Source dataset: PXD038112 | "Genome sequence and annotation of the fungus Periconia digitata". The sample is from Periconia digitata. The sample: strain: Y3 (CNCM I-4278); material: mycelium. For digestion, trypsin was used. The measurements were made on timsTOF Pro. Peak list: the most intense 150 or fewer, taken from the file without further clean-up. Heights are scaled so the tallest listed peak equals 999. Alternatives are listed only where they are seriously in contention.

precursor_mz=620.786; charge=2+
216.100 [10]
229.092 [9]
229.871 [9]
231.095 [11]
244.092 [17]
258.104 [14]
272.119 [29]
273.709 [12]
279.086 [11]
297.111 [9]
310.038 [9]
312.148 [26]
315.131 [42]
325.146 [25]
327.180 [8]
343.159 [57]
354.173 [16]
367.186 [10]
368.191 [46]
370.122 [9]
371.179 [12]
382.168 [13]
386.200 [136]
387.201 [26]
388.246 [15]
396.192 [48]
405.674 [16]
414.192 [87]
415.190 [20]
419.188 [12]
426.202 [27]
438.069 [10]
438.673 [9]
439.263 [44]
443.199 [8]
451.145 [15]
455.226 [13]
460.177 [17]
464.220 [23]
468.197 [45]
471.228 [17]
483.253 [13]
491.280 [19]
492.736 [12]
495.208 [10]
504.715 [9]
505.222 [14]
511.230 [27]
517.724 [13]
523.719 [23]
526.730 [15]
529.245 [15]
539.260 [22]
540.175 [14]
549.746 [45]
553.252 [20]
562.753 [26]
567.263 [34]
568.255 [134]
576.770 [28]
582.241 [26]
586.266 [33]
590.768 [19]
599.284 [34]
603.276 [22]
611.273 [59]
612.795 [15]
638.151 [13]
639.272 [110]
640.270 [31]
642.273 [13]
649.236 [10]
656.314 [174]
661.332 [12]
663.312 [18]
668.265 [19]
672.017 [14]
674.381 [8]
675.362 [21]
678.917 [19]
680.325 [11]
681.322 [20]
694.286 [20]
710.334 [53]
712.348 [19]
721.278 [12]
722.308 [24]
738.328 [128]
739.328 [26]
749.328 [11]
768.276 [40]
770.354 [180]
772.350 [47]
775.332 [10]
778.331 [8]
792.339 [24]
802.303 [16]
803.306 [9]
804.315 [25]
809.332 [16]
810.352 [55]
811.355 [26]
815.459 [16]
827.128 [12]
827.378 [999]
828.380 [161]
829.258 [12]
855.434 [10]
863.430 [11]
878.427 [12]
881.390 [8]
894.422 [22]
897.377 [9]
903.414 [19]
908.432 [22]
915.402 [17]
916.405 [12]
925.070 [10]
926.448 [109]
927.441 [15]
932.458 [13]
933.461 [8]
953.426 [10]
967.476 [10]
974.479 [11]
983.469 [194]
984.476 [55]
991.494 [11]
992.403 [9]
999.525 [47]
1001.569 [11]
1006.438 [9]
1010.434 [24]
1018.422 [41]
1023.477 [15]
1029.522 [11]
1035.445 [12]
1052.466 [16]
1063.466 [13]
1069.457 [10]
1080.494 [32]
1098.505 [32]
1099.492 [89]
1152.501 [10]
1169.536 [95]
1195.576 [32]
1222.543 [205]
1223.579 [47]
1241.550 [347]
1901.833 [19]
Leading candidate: AADGVGNGC[+57.0215]LHVA
Confidence: 0.99
Mods: carbamidomethylation on C9 | Protein: Ankyrin repeat domain-containing protein (PDIGIT_LOCUS6887, A0A9W4UF29) | Location: 54-66 | Species: Periconia digitata | Residues the ladder does not order: V12-A13
Peak annotations: int. GNG 229.092; int. ADG 244.092; b3 258.104; b4 315.131; int. ADGV 343.159; a5 386.200; a5 M+1 387.201; b5-H2O 396.192; y8-NH3(2+) 405.674; b5 414.192; y4 439.263; int. GC[+57.0215]LH 468.197; b6 471.228; b11-H2O(2+) 517.724; b11(2+) 526.730; y11(2+) 549.746; b7-H2O 567.263; y12-NH3(2+) 576.770; y5 599.284; b8 642.273; y6 656.314; y7 770.354; b9 802.303; b9 M+1 803.306; y8-NH3 810.352; y8-NH3 M+1 811.355; y8 827.378; y8 M+1 828.380; b10-H2O 897.377; b10 915.402; b10 M+1 916.405; y9 926.448; y10 983.469; y10 M+1 984.476; b11-NH3 1035.445; b11 1052.466; y11-H2O 1080.494; y11 1098.505; y12-NH3 1152.501; y12 1169.536